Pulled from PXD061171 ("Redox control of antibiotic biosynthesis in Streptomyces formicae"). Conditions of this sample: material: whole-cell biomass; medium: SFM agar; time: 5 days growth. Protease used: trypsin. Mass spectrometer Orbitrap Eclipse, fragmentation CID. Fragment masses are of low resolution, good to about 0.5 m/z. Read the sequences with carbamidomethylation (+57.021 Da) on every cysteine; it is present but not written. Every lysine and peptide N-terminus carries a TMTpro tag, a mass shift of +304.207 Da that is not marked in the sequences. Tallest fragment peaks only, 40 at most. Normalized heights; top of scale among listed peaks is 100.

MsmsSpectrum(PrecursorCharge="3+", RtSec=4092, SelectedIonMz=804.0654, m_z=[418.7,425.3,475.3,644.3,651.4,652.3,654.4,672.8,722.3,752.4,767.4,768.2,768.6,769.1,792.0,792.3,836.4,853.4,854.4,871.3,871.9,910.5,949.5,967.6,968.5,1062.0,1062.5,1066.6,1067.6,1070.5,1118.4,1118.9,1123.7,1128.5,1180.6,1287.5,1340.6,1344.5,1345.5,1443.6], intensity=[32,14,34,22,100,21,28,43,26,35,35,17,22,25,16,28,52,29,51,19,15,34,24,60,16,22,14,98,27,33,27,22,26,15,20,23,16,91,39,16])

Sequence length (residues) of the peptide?
Peptide length = 19 residues.

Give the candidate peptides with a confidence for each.
EYGLSLVGGCCGTTPEHLR
Est. probability: 99%

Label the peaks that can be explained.
m/z 425.3: y3+
m/z 651.4: y5+
m/z 752.4: y6+
m/z 853.4: y7+
m/z 910.5: y8+
m/z 1070.5: y9+
m/z 1287.5: y11+
m/z 644.3: y11++
m/z 1344.5: y12+
m/z 672.8: y12++
m/z 1443.6: y13+
m/z 722.3: y13++
m/z 654.4: b3+
m/z 767.4: b4+
m/z 854.4: b5+
m/z 967.6: b6+
m/z 1066.6: b7+
m/z 1123.7: b8+
m/z 1180.6: b9+
m/z 1340.6: b10+
m/z 1062.0: b17++
m/z 1118.4: b18++
m/z 949.5: b6-H2O+
m/z 871.3: b14-H2O++
m/z 836.4: b5-H2O+ or y7-NH3+
m/z 652.3: y5+ isotope
m/z 968.5: b6+ isotope
m/z 1067.6: b7+ isotope
m/z 1345.5: y12+ isotope

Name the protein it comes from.
Methionine synthase (KY5_1460c, A0A291Q4M2), residues 310 to 328.